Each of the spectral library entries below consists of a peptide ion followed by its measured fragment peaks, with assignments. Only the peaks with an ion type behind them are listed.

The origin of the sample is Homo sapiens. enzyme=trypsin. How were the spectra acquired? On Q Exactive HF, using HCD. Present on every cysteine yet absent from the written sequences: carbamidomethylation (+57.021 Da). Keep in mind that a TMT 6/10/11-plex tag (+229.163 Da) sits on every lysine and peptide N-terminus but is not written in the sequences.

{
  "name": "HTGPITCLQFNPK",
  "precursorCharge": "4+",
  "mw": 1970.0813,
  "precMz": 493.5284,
  "ms2": [[473.329, 100, "y2"], [120.081, 91, "Imm-F"], [230.170, 82, "cleaved tag"], [376.276, 63, "y1"], [409.740, 51, "b6-H2O++"], [525.298, 35, "b3"], [368.221, 26, "b5++"], [133.043, 23, "Imm-C(cam)"], [237.168, 21, "y2++"], [110.072, 16, "Imm-H"], [818.472, 15, "b6-H2O"], [367.229, 14, "b1"], [735.435, 13, "b5"], [498.760, 11, "b7++"], [311.679, 10, "b4++"], [489.755, 9, "b7-H2O++"], [707.440, 9, "a5"], [587.373, 7, "y3"], [468.277, 7, "b2"], [418.744, 7, "b6++"], [836.485, 7, "b6"], [263.153, 7, "b3++"], [507.288, 6, "b3-H2O"], [262.086, 6, "internal-TC"]]
}
Certainty: very strong, 99%

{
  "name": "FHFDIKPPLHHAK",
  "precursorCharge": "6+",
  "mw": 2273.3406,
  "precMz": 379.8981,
  "ms2": [[230.170, 100, "cleaved tag"], [110.072, 58, "Imm-H"], [447.313, 52, "y2"], [388.700, 49, "b4++"], [120.081, 41, "Imm-F"], [514.298, 30, "b2"], [376.276, 29, "y1"], [377.239, 18, "b1"], [584.372, 17, "y3"], [292.689, 13, "y3++"], [257.652, 10, "b2++"], [776.393, 8, "b4"], [416.250, 7, "b6+++"], [361.219, 7, "y4++"], [486.303, 7, "a2"], [349.244, 7, "a1"], [275.125, 5, "internal-HH"], [586.377, 5, "internal-DIK"], [251.150, 4, "internal-LH"], [263.103, 3, "internal-FD"], [348.203, 3, "internal-PLH"], [209.103, 3, "internal-HA"], [466.287, 3, "y6++"], [331.186, 3, "b3++"], [247.130, 2, "internal-HH-CO"], [514.814, 2, "y7++"], [721.430, 2, "y4"], [235.108, 2, "internal-FD-CO"], [223.155, 2, "internal-LH-CO"], [471.349, 2, "internal-IK"]]
}
Certainty: very strong, 99%